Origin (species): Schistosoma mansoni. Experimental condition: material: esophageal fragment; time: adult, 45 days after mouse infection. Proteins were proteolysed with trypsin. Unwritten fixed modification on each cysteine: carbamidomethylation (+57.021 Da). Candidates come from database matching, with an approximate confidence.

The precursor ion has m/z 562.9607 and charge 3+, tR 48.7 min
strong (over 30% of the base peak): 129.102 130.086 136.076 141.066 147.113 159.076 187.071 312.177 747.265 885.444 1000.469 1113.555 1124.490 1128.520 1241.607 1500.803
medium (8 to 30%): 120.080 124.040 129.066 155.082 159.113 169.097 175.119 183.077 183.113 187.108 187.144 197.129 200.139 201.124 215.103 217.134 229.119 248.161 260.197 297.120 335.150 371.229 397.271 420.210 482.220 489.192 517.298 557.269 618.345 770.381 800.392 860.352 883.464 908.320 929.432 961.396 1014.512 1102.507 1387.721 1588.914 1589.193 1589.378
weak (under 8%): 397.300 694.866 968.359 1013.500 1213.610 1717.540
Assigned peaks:
147.113	y1 +K
260.197	y2 +L
517.298	y4 +EQ
618.345	y5 +T
1387.721	y11
1500.803	y12 +L
187.071	b2 +GE
129.102	y1-H2O
130.086	y1-NH3
371.229	y3-NH3
1014.512	y8-NH3
159.076	a2
Shortlist: {"GELDQLRQETEQLK": "90%"}
Modifications: none
Molecular formula: C70H119N21O27
Calculated mass: 1685.8584 Da
Bond coverage: 6 of 13
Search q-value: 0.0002
Protein: Guanine nucleotide-binding protein subunit beta (G4VA12)
Residues: 2-15
Measured neutral mass: 1685.860 Da
Order taken from the database: G1-E2, D4-E9, E11-Q12
Probable co-eluting peptide: VDTGALDKYNPFEATAHGDTK (4+, m/z 563.27): b2 215.103, y2 248.161, y4 420.210, y5 557.269, y8 800.392, y9 929.432